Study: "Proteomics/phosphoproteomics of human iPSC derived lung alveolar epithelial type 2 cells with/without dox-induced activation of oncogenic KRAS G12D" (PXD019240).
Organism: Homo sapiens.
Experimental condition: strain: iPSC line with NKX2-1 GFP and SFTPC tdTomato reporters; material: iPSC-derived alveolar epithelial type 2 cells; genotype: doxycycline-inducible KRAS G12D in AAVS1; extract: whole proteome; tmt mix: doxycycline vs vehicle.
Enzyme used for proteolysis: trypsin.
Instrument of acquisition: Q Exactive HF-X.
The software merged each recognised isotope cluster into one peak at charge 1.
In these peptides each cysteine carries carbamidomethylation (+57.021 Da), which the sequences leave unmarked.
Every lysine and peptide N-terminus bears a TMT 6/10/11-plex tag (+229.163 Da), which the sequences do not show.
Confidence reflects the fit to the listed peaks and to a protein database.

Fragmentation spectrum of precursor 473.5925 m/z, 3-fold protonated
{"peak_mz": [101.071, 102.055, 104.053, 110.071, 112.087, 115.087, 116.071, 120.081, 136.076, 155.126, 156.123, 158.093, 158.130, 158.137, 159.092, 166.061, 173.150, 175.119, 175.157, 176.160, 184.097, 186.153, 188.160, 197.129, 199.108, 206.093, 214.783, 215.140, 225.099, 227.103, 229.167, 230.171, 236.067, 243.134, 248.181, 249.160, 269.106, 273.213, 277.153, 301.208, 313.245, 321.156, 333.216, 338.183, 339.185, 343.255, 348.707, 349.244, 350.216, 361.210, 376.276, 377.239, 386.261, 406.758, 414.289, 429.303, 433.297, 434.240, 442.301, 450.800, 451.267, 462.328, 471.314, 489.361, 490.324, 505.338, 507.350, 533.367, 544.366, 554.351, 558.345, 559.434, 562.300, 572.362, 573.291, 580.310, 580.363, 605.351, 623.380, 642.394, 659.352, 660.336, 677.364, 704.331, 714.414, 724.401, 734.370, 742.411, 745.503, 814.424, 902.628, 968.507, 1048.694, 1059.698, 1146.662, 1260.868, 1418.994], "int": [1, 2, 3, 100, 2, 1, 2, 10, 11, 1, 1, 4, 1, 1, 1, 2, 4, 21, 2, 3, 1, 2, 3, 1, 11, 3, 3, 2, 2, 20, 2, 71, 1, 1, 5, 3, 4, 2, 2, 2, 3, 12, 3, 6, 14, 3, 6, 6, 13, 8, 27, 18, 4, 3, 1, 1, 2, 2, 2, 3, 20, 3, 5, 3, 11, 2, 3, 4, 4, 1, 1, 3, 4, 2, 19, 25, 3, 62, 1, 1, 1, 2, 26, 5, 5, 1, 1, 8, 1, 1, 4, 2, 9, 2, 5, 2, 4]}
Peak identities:
- 175.119: y1
- 338.183: y2
- 451.267: y3
- 580.310: y4
- 677.364: y5
- 339.185: y5²⁺
- 814.424: y6
- 377.239: b1
- 490.324: b2
- 605.351: b3
- 742.411: b4
- 968.507: b6
- 158.093: y1-NH3
- 321.156: y2-NH3
- 434.240: y3-NH3
- 562.300: y4-H2O
- 659.352: y5-H2O
- 660.336: y5-NH3
- 724.401: b4-H2O
- 349.244: a1
- 462.328: a2
- 714.414: a4
- 199.108: internal-PE-CO
- 215.140: internal-EI-CO
- 227.103: internal-PE
- 243.134: internal-EI
- 249.160: internal-IY-CO
- 277.153: internal-IY
- 102.055: Imm-E
- 110.071: Imm-H
- 112.087: Imm-R-NH3
- 120.081: Imm-F
- 136.076: Imm-Y
- 230.171: cleaved tag
Candidates, best first:
1) FLDHPEIYR, probability 99%
Modified residues: only the fixed ones
Precursor mass error: -0.0 ppm
Taxon: Homo sapiens